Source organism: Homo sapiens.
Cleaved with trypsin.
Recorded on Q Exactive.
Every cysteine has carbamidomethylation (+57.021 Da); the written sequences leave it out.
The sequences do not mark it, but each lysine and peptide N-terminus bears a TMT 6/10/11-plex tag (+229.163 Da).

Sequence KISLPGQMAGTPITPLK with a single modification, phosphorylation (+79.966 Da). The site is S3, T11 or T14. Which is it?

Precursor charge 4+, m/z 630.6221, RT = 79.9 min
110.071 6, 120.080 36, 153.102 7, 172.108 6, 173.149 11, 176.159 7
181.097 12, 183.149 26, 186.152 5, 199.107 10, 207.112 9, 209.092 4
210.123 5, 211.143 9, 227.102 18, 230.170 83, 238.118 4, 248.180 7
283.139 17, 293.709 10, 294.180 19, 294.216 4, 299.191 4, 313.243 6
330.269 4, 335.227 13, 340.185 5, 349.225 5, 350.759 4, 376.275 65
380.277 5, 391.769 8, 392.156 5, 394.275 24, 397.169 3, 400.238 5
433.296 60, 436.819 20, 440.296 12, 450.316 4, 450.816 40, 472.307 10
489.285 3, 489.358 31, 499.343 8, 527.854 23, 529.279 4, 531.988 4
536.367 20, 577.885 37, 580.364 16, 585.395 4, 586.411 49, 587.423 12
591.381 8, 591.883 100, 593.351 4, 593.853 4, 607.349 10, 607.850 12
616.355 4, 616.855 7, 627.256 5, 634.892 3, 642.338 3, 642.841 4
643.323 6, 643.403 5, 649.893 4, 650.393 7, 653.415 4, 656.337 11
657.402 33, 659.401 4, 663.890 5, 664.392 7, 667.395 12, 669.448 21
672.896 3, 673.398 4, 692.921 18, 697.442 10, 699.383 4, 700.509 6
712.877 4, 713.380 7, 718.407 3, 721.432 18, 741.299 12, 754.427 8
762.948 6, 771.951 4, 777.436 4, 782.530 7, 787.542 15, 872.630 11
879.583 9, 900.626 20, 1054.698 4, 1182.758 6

Take y6^2+ at 489.285 and b11^2+ at 771.951: this evidence fits T14 and not T11. b4^2+ at 450.816, b7^2+ at 591.883 and b8^2+ at 657.402 will fit T14 but will not fit S3. The site turns out to be T14: KISLPGQMAGTPIT[Phospho]PLK.

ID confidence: 0.99
Ion assignments: 376.275 y1, 489.358 y2, 586.411 y3, 293.709 y3^2+, 489.285 y6^2+, 587.423 b1, 294.216 b1^2+, 700.509 b2, 350.759 b2^2+, 787.542 b3, 394.275 b3^2+, 900.626 b4, 450.816 b4^2+, 499.343 b5^2+, 1054.698 b6, 527.854 b6^2+, 1182.758 b7, 591.883 b7^2+, 657.402 b8^2+, 692.921 b9^2+, 721.432 b10^2+, 771.951 b11^2+, 669.448 y4-H3PO4, 335.227 y4-H3PO4^2+, 782.530 y5-H3PO4, 391.769 y5-H3PO4^2+, 879.583 y6-H3PO4, 440.296 y6-H3PO4^2+, 762.948 b11-H2O^2+, 872.630 a4, 181.097 int(TP-H2O), 183.149 int(LP-CO), 199.107 int(TP), 211.143 int(LP), 283.139 int(PGQ), 392.156 int(PIT[Phospho]), 230.170 cleaved tag